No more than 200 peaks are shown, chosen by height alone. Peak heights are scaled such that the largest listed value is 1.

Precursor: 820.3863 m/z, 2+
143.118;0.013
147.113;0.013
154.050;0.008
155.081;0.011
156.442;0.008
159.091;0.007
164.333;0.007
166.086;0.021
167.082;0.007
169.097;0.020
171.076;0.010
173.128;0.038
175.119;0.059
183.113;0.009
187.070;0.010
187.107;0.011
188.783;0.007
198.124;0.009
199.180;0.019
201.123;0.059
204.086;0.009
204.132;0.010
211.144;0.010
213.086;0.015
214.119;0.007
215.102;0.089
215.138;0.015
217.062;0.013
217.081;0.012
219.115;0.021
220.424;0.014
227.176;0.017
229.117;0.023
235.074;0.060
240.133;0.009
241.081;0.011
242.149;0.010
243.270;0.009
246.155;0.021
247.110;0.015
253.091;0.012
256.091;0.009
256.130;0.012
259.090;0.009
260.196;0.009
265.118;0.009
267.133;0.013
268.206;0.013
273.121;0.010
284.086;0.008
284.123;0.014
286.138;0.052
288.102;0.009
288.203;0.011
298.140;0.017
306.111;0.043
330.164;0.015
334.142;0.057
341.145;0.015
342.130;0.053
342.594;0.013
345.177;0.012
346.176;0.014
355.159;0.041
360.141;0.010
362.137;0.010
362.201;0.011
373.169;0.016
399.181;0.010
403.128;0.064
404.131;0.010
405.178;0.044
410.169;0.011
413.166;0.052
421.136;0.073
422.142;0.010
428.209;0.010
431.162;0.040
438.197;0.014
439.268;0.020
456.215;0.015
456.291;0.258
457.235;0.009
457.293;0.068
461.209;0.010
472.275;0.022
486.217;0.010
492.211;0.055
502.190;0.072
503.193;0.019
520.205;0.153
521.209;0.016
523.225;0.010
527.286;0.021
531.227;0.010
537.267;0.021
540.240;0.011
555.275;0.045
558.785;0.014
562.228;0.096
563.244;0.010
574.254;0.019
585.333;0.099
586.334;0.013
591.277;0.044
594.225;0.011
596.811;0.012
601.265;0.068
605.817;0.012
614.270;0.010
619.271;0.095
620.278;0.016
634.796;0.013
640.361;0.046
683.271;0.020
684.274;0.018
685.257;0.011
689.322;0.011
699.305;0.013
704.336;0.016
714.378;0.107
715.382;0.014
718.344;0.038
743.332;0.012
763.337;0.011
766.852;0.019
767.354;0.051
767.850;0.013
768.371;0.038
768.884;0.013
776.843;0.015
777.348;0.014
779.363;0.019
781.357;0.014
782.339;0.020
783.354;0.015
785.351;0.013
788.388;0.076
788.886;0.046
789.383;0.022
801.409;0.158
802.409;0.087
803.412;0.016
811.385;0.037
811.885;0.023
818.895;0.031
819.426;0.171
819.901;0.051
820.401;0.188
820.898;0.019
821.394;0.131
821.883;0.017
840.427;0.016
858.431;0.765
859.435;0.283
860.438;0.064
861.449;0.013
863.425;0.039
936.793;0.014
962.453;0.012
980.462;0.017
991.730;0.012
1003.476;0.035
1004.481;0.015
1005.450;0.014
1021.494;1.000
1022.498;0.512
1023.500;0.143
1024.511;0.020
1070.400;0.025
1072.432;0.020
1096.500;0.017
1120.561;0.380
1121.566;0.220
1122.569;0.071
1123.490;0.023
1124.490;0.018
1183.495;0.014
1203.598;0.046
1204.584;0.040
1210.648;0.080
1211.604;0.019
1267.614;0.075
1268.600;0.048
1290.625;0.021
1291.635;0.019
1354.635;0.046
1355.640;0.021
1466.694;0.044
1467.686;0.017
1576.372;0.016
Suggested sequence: VDASM[+15.9949]VYGSEEPLAR (confidence 99%)
PTMs: oxidation on M5; Formula: C69H110N18O26S; Calculated mass: 1638.7559 Da; Precursor mass error: +1.3 ppm; Share of listed intensity explained: 70%; Bond coverage: 12 of 14; Neutral mass: 1638.758 Da; Order not shown by the fragments: V1-D2, P12-L13
Annotation: y_9 = 1021.494 | y_8 = 858.431 | y_9 13C = 1022.498 | y_10 = 1120.561 | y_8 13C = 859.435 | y_4 = 456.291 | y_10 13C = 1121.566 | y_7 = 801.409 | b_5 = 520.205 | y_9 13C2 = 1023.500 | y_6 = 714.378 | y_5 = 585.333 | b_6 = 619.271 | b_2 = 215.102 | y_7 13C = 802.409 | precursor-64^2+ = 788.388 | y_11 = 1267.614 | internal DASM[+15.9949] = 421.136 | b_5-18 = 502.190 | y_10 13C2 = 1122.569 | y_4 13C = 457.293 | b_6-18 = 601.265 | y_8 13C2 = 860.438 | internal SM[+15.9949] = 235.074 | y_1 = 175.119 | internal SM[+15.9949]V = 334.142 | a_5 = 492.211 | b_3 = 286.138 | y_11-64 = 1203.598 | precursor-64^2+ 13C = 788.886 | y_12 = 1354.635 | b_6-64 = 555.275 | internal ASM[+15.9949]V = 405.178 | a_6 = 591.277 | internal ASM[+15.9949] = 306.111 | b_4-18 = 355.159 | b_7-64 = 718.344 | precursor-18^2+ = 811.385 | y_9-18 = 1003.476 | precursor-18^2+ 13C = 811.885 | precursor-64^2+ 13C2 = 789.383 | y_12 13C = 1355.640 | y_12-64 = 1290.625 | internal M[+15.9949]V-28 = 219.115 | y_2 = 246.155 | y_4-17 = 439.268 | y_9 13C3 = 1024.511 | b_7 = 782.339 | y_12-64 13C = 1291.635 | b_5-18 13C = 503.193 | y_7 13C2 = 803.412 | b_5 13C = 521.209 | y_13-18^2+ = 704.336 | b_6 13C = 620.278 | b_4 = 373.169 | y_8-18 = 840.427 | y_9-18 13C = 1004.481 | internal M[+15.9949]V = 247.110 | y_6 13C = 715.382 | internal SM[+15.9949]-18 = 217.062 | y_8 13C3 = 861.449 | y_5 13C = 586.334 | a_4 = 345.177 | internal SE = 217.081 | internal EE-18 = 241.081 | a_2 = 187.107 | internal DA = 187.070 | internal DASM[+15.9949] 13C = 422.142 | internal PL = 211.144 | internal EE = 259.090 | internal ASM[+15.9949]-18 = 288.102

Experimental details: Taxonomy: Homo sapiens. Urea lysis, TCEP/iodoacetamide, Lys-C then trypsin digestion, C18 desalting, hSAX fractionation pooled into 4 fractions; nanoLC C18 50 cm, 220 min gradient, Q Exactive Top10 HCD, label-free quantification. The sample: strain: NB4; material: cells; medium: RPMI-1640; method: label-free nanoLC-MS/MS, Q Exactive, Top10 HCD. Fragmentation mode: HCD.